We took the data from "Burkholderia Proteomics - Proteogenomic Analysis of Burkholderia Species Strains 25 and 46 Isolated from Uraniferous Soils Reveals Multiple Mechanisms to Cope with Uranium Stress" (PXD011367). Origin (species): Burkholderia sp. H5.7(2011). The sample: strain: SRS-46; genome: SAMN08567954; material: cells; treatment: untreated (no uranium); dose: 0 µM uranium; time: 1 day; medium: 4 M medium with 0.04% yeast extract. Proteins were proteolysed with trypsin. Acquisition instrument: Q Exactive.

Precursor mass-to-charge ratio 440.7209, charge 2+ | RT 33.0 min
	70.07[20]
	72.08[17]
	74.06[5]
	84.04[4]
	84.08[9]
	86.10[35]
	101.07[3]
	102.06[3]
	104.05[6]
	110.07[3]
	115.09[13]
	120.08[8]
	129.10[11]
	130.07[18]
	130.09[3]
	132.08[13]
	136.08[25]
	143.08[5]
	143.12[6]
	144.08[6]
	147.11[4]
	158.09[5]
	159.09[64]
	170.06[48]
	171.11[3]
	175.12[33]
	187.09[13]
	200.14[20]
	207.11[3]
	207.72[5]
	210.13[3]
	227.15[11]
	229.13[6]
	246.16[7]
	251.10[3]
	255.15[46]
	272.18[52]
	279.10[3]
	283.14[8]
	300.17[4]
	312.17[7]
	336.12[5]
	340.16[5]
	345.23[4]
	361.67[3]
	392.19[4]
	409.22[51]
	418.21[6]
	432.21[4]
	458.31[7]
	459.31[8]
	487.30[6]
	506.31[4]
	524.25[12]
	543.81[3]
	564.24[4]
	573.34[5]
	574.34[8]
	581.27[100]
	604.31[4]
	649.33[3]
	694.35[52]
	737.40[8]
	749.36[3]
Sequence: WLGDYAR
Estimated probability: 99%
Theoretical neutral mass: 879.4239 Da
Error: +3.8 ppm
Share of listed intensity explained: 55%
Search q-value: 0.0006
Measured neutral mass: 879.427 Da
Peak annotations:
581.27	y5
159.09	immonium W
272.18	a2
694.35	y6
409.22	y3
86.10	immonium L/I
175.12	y1
136.08	immonium Y
524.25	y4
246.16	y2
143.12	internal LG-CO
229.13	y2-NH3
336.12	internal GDY
158.09	y1-NH3
392.19	y3-NH3
564.24	y5-NH3
432.21	precursor-NH3++
300.17	b2
171.11	internal LG
251.10	internal DY-CO
279.10	internal DY